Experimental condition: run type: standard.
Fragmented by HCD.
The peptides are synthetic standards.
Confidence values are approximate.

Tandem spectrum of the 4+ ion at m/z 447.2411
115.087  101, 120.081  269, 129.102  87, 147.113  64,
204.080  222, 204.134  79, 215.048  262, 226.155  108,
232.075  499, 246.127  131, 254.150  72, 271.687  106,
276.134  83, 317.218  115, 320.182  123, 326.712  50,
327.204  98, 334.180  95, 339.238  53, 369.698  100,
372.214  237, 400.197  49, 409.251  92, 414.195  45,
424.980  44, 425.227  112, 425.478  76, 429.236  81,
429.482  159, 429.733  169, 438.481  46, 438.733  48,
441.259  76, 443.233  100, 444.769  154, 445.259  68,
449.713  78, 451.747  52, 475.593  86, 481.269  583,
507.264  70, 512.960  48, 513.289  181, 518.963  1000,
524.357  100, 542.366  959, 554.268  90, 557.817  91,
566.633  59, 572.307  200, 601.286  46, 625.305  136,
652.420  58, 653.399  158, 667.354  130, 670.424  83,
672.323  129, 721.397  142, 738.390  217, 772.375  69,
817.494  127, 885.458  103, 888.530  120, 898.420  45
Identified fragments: y1+ +K at 147.113, y2+ +G at 204.134, y3+ +I at 317.218, y5+ +PK at 542.366, y5++ at 271.687, y6+ +Q at 670.424, y7+ +F at 817.494, y7++ at 409.251, y8+ +A at 888.530, y8++ at 444.769, y10++ +PE at 557.817, y10+++ at 372.214, y13++ +GRN at 721.397, y13+++ at 481.269, y14+++ +L at 518.963, y15+++ +C(cam) at 572.307, y15++++ at 429.482, b2+ +AC(cam) at 232.075, b6+ at 672.323, b8+ +PE at 898.420, b8++ at 449.713, y1-H2O+ at 129.102, y6-NH3+ at 653.399, y6-NH3++ at 327.204, a2+ at 204.080, internal PK at 226.155, internal FQ at 276.134, internal PKI at 339.238, internal GRNP at 425.227, internal LGRN at 441.259, F immonium at 120.081, y15++++ 13C at 429.733
Shortlist:
* AC(cam)LGRNPEAFQPKIGK (99%)
Mods: carbamidomethylation on C2 | Calculated monoisotopic mass: 1784.9356 Da | Matched intensity: 69% | Precursor neutral mass: 1784.935 Da